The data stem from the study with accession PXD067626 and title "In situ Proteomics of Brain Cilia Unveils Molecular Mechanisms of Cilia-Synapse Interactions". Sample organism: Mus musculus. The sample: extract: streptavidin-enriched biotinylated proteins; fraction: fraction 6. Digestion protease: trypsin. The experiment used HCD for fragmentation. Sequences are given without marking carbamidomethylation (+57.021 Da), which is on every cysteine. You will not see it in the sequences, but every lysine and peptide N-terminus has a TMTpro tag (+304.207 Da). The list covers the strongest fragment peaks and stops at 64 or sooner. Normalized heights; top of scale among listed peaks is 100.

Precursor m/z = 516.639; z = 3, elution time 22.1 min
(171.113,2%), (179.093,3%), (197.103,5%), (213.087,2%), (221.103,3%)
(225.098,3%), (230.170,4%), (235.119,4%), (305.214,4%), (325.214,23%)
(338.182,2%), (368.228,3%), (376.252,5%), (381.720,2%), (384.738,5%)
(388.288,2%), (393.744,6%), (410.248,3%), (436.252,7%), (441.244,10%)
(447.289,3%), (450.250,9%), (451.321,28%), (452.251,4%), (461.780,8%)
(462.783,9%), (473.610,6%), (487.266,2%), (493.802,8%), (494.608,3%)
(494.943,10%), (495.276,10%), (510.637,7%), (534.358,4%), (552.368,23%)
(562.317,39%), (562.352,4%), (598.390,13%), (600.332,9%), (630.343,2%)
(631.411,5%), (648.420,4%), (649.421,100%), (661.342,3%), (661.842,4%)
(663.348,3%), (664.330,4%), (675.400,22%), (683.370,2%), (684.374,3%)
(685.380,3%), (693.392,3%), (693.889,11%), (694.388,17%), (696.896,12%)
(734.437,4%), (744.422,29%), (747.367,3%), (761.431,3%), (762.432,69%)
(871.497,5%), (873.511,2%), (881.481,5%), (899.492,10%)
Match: AADISHPTK, 99%
Modified residues: only the fixed ones | Chemical formula: C56[13C]14H116N14[15N]4O20 | Monoisotopic mass: 1546.8964 Da | Share of listed intensity explained: 71% | Bond coverage: 8 of 8 | From protein: Dual specificity calcium/calmodulin-dependent 3',5'-cyclic nucleotide phosphodiesterase 1B (Pde1b, Q01065) | Location: 367-375 | Organism: Mus musculus | Neutral mass: 1546.895 Da
Fragment annotation:
(171.113,2%) (?), (179.093,3%) (?), (197.103,5%) (internal-SH-CO), (213.087,2%) (?), (221.103,3%) (?)
(225.098,3%) (internal-SH), (230.170,4%) (?), (235.119,4%) (internal-HP), (305.214,4%) (tag ion), (325.214,23%) (y3++)
(338.182,2%) (internal-ISH), (368.228,3%) (?), (376.252,5%) (b1), (381.720,2%) (?), (384.738,5%) (y4-H2O++)
(388.288,2%) (?), (393.744,6%) (y4++), (410.248,3%) (?), (436.252,7%) (?), (441.244,10%) (b6-H2O++)
(447.289,3%) (b2), (450.250,9%) (b6++), (451.321,28%) (y1), (452.251,4%) (?), (461.780,8%) (?)
(462.783,9%) (?), (473.610,6%) (?), (487.266,2%) (?), (493.802,8%) (y6++), (494.608,3%) (?)
(494.943,10%) (?), (495.276,10%) (?), (510.637,7%) (prec-H2O+++), (534.358,4%) (y2-H2O), (552.368,23%) (y2)
(562.317,39%) (b3), (562.352,4%) (?), (598.390,13%) (?), (600.332,9%) (?), (630.343,2%) (?)
(631.411,5%) (y3-H2O), (648.420,4%) (?), (649.421,100%) (y3), (661.342,3%) (?), (661.842,4%) (?)
(663.348,3%) (?), (664.330,4%) (?), (675.400,22%) (b4), (683.370,2%) (?), (684.374,3%) (?)
(685.380,3%) (?), (693.392,3%) (?), (693.889,11%) (?), (694.388,17%) (?), (696.896,12%) (?)
(734.437,4%) (a5), (744.422,29%) (b5-H2O), (747.367,3%) (?), (761.431,3%) (?), (762.432,69%) (b5)
(871.497,5%) (a6), (873.511,2%) (y5), (881.481,5%) (b6-H2O), (899.492,10%) (b6)